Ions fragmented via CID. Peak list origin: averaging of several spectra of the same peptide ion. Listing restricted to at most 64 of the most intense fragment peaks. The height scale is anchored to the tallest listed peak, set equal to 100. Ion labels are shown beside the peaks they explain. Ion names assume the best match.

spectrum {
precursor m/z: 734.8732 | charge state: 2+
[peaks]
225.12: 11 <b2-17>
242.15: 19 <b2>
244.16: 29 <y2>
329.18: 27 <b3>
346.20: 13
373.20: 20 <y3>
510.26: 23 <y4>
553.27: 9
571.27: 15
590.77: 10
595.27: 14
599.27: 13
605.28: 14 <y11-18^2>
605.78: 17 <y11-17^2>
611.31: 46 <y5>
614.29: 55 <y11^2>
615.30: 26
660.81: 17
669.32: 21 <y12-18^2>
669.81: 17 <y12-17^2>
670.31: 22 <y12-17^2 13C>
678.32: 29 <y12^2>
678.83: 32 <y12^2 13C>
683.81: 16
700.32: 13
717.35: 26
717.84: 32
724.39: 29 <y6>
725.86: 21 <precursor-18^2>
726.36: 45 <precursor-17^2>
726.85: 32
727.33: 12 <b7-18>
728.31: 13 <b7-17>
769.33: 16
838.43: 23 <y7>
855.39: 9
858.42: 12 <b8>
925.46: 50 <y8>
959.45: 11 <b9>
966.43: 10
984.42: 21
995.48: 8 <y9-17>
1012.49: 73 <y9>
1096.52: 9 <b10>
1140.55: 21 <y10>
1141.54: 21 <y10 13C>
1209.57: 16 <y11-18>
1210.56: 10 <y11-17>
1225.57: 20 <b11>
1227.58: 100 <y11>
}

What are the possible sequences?
LQSQSSNITHEPK (very high, 99%)

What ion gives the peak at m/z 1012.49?
What appears at m/z 1012.49 is y9, namely the last 9 residues (SSNITHEPK), charge 1+.

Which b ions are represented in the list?
b2, b3, b8, b9, b10 and b11.